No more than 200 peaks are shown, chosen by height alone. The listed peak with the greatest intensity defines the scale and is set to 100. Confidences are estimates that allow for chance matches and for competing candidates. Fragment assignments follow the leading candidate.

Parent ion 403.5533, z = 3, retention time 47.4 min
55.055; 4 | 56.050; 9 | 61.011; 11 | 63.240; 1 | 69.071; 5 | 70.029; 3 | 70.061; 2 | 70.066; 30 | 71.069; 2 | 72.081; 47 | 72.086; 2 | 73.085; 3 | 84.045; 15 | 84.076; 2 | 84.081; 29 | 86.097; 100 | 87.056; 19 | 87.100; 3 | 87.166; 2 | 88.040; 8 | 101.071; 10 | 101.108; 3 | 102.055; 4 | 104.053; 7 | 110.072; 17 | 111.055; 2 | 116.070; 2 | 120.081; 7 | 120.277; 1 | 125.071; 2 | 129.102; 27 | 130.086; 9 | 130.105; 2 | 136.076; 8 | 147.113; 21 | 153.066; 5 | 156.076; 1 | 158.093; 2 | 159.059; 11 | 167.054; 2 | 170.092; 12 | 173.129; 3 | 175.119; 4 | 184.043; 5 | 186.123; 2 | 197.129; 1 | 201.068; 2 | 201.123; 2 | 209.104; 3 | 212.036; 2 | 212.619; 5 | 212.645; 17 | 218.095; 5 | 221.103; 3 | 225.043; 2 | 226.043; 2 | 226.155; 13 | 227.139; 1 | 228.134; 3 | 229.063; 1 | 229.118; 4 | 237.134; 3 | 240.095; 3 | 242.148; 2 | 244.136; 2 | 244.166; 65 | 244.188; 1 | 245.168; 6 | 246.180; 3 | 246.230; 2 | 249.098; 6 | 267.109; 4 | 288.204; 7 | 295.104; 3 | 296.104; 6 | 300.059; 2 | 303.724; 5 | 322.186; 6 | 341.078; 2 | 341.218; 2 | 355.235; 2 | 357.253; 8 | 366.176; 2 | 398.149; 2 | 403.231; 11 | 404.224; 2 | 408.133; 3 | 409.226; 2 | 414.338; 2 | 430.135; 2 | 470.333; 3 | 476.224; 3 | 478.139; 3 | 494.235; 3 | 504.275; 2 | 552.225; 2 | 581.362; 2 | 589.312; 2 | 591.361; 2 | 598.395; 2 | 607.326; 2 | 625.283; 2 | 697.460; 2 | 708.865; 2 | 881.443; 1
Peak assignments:
m/z 86.097: immonium L/I
m/z 244.166: y2
m/z 72.081: immonium V
m/z 70.066: immonium P
m/z 84.081: immonium K-NH3
m/z 129.102: y1-H2O
m/z 147.113: y1
m/z 87.056: a1
m/z 110.072: immonium H
m/z 84.045: immonium E-H2O
m/z 226.155: y2-H2O
m/z 101.071: immonium Q
m/z 130.086: y1-NH3
m/z 357.253: y3
m/z 104.053: immonium M
m/z 245.168: y2 isotope
m/z 249.098: internal-EH-H2O
m/z 218.095: a2
m/z 102.055: immonium E
m/z 267.109: internal-EH
m/z 228.134: internal-VQ
m/z 237.134: internal-HV
m/z 87.100: immonium L/I isotope
m/z 470.333: y4
m/z 494.235: internal-EHVQ
m/z 101.108: immonium K
m/z 73.085: immonium V isotope
m/z 341.218: internal-VQI
m/z 598.395: y5
m/z 366.176: internal-EHV
m/z 581.362: y5-NH3
m/z 242.148: internal-QI
m/z 398.149: internal-MEH
m/z 130.105: y1-H2O isotope
m/z 697.460: y6
m/z 71.069: immonium P isotope
m/z 355.235: internal-QII
m/z 227.139: y2-NH3
m/z 229.063: b2-NH3
Call: NMEHVQIIPK [almost certain]
Monoisotopic mass: 1207.6383 Da
Intensity explained: 66%
Backbone bonds with an ion: 6 of 9
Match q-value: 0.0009
From protein: Pyruvate kinase (FTRO_0020520, A0A3F3GXP2)
Order not fixed by the main ion series: N1-H4

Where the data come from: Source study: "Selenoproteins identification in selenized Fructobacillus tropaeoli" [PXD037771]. This sample is of Fructobacillus tropaeoli origin. Sample details: strain: CRL 2034; material: cell-free extract; medium: MRSf; time: 24 h growth; extract: size-exclusion chromatography selenium peak fraction, trypsin digest. Enzyme: trypsin. For these measurements the instrument was Q Exactive HF and fragmentation was done by HCD.